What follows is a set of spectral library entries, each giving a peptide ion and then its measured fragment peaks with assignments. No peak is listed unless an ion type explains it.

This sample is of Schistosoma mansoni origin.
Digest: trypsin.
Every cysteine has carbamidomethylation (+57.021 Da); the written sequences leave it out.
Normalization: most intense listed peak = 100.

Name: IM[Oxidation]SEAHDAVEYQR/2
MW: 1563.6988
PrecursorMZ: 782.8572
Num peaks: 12
110.0714 46 imm. H
136.0757 19 imm. Y
175.1184 88 y1
197.1280 15 b2-CH4SO
261.1255 13 b2
466.2430 22 y3
595.2817 19 y4
765.3864 83 y6
880.4092 72 y7
1017.4757 100 y8
1088.5081 38 y9
1304.5752 29 y11
Confidence: 99%

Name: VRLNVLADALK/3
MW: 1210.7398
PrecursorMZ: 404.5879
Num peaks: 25
84.0812 17 imm. K-NH3
86.0971 100 imm. L/I
120.0810 14 b2-NH3++
129.1023 23 y1-H2O
130.0864 8 y1-NH3
147.1128 21 y1
187.0717 5 internal-AD
239.1504 6 b2-NH3
256.1771 3 b2
258.1086 21 internal-ADA
260.1971 21 y2
300.1555 4 internal-LAD
331.2335 9 y3
371.1926 7 internal-LADA
384.2350 2 internal-RLN
446.2614 10 y4
455.3081 6 a4
466.2792 2 b4-NH3
483.3041 54 b4
517.2990 32 y5
554.3776 52 a5
565.3460 2 b5-NH3
582.3725 45 b5
630.3826 10 y6
695.4618 2 b6
Confidence: 99%

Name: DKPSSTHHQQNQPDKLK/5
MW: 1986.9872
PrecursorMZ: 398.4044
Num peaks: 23
147.1127 34 y1
157.0970 9 internal-PS-CO
167.0816 7 internal-PS-H2O
185.0923 17 internal-PS
213.0870 11 internal-PD
226.1185 59 b2-H2O
239.1138 11 internal-TH
242.1866 5 y2-H2O
244.1297 23 b2
260.1978 22 y2
266.1253 9 internal-HQ
275.1256 7 internal-HH
341.1824 32 b3
357.2130 7 internal-DKL
388.2928 20 y3
454.2656 36 internal-PDKL
503.3188 9 y4
510.2297 10 internal-PSSTH
582.3615 6 y5-H2O
600.3711 100 y5
711.4061 6 y6-NH3
753.3604 11 b7
842.4836 8 y7
Confidence: 99%

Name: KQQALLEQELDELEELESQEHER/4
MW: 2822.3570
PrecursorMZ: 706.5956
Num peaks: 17
240.1348 12 b2-NH3
304.1628 10 y2
358.1613 22 internal-ELD
441.2194 14 y3
456.2565 8 b4
487.2057 7 internal-ELDE
500.2383 7 internal-LEQE
552.3169 6 b5-NH3
569.3394 56 b5
570.2620 17 y4
682.4236 50 b6
785.3527 93 y6
811.4684 24 b7
914.4002 100 y7
1027.4780 86 y8
1156.5215 46 y9
1285.5647 50 y10
Confidence: 99%

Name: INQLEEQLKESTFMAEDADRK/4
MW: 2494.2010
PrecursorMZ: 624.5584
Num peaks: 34
200.1394 6 a2
211.1077 13 b2-NH3
214.1551 10 internal-QL-CO
215.1389 7 internal-LE-CO
228.1344 19 b2
240.0973 5 internal-EQ-H2O
242.1502 4 internal-QL
243.1090 24 internal-NQ
243.1337 5 internal-LE
258.1084 5 internal-EQ
294.1448 5 y5-NH3++
303.2141 31 y2
339.1662 9 b3-NH3
356.1929 22 b3
369.1403 9 internal-EEQ-H2O
387.1512 8 internal-EEQ
418.2401 8 y3
468.2136 5 y8++
489.2784 36 y4
500.2359 5 internal-QLEE
604.3047 53 y5
715.3348 14 y6-H2O
733.3469 42 y6
786.3758 5 y7-H2O
804.3847 100 y7
917.4061 5 y8-H2O
935.4257 61 y8
1082.4891 20 y9
1183.5356 7 y10
1270.5649 25 y11
1399.6174 14 y12
1527.7043 12 y13
1897.8909 6 y16
2140.0095 6 y18
Confidence: 99%